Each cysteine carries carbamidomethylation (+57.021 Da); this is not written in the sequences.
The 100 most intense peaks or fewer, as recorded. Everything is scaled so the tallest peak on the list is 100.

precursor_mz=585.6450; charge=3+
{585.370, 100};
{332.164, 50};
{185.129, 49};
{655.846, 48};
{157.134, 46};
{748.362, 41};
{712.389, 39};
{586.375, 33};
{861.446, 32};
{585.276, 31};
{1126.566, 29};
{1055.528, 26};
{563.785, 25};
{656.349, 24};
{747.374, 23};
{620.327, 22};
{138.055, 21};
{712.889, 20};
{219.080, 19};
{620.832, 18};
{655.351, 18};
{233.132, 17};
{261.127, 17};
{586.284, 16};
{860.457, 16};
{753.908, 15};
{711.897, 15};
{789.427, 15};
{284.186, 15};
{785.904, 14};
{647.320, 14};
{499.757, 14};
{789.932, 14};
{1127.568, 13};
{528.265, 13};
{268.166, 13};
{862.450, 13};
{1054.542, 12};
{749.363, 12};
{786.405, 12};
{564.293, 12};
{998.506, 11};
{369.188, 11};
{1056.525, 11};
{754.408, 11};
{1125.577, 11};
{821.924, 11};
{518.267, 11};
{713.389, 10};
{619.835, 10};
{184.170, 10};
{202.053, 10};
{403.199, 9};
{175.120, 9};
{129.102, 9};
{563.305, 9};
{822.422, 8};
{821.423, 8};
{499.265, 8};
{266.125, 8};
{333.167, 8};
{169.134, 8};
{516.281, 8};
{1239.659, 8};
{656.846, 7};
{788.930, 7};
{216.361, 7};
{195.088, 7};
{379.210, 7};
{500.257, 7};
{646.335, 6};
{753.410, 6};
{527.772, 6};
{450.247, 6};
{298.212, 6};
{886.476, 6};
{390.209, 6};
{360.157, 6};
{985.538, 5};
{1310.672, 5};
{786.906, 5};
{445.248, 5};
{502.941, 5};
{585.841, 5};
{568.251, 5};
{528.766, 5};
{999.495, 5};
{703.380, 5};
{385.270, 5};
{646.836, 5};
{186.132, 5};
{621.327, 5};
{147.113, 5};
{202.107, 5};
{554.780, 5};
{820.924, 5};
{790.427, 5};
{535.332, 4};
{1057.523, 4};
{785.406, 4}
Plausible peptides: {"IAM(ox)LAIAGHLTQ(deam)QNTR": "90%"}
Chemical formula: C74H127N23O24S | Calculated mass: 1753.9145 Da | Intensity explained: 64% | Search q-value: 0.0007 | Measured neutral mass: 1753.913 Da | Stretches of unproven order: N14-T15
Labelled peaks: 332.164 b3+; 185.129 b2+; 655.846 y12++; 157.134 a2+; 748.362 y6+; 712.389 y13++; 861.446 y7+; 1126.566 y10+; 1055.528 y9+; 563.785 y10++; 656.349 y12++ isotope; 620.327 y11++; 712.889 y13++ isotope; 219.080 int(AM(ox)); 620.832 y11++ isotope; 233.132 int(M(ox)L-CO); 261.127 int(M(ox)L); 753.908 y14-CH4SO++; 789.427 y15-CH4SO++; 785.904 y14++; 647.320 y5+; 499.757 y8++; 789.932 y15-CH4SO++ isotope; 1127.568 y10+ isotope; 528.265 y9++; 268.166 b3-CH4SO+; 862.450 y7+ isotope; 749.363 y6+ isotope; 786.405 y14++ isotope; 998.506 y8+; 1056.525 y9+ isotope; 754.408 y14-CH4SO++ isotope; 821.924 y15++ isotope; 518.267 y4+; 713.389 y13++ 2nd isotope; 403.199 int(AM(ox)LA); 175.120 y1+; 822.422 y15++ 2nd isotope; 821.423 y15++; 266.125 int(AGH); 333.167 b3+ isotope; 516.281 b5+; 1239.659 y11+; 656.846 y12++ 2nd isotope; 195.088 int(GH); 379.210 int(IAGH); 500.257 y4-H2O+; 298.212 int(LAI); 390.209 y3+; 1310.672 y12+; 786.906 y14++ 2nd isotope; 445.248 b4+; 528.766 y9++ isotope; 703.380 y13-H2O++; 186.132 b2+ isotope; 554.780 y10-H2O++; 790.427 y15-CH4SO++ 2nd isotope; 1057.523 y9+ 2nd isotope

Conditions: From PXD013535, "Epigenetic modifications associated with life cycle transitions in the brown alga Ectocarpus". The sample originates from Ectocarpus siliculosus. Conditions of this sample: strain: Ec32; material: histones from isolated nuclei; extract: acid-extracted histones, SDS-PAGE gel band, protease digest. The peptides come from proteins digested with trypsin. Acquisition: HCD on Q Exactive HF-X.